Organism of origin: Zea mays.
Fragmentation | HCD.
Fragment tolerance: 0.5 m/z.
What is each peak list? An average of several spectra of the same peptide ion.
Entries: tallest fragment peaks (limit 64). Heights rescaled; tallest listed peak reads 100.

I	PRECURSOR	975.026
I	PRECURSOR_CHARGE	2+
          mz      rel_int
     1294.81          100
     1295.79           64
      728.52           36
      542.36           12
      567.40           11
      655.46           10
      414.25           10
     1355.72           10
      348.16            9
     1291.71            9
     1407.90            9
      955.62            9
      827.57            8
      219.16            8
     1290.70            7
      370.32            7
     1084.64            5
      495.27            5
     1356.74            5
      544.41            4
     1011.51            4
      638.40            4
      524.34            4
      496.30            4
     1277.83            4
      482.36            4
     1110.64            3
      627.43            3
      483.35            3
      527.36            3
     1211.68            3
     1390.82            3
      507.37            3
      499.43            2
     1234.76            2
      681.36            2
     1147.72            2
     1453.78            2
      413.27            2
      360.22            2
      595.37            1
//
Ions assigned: 413.27: y(3)-H2O | 414.25: b(5) | 524.34: b(6)-H2O | 527.36: y(4)-NH3 | 542.36: b(6) | 544.41: y(4) | 627.43: a(7) | 638.40: b(7)-NH3 | 655.46: b(7) | 728.52: y(6) | 827.57: y(7) | 955.62: y(8) | 1084.64: y(9) | 1277.83: y(11)-NH3 | 1290.70: a(13) | 1294.81: y(11) | 1295.79: y(11) iso1 | 1390.82: y(12)-NH3 | 1407.90: y(12)
Sequences that fit:
1. GDLGAQIPLEQVPSIQQR (90%)
Mods: none | Bond coverage: 8 of 17 | Residues whose order the peaks leave open: G1-A5, P8-L9, P13-S14, I15-R18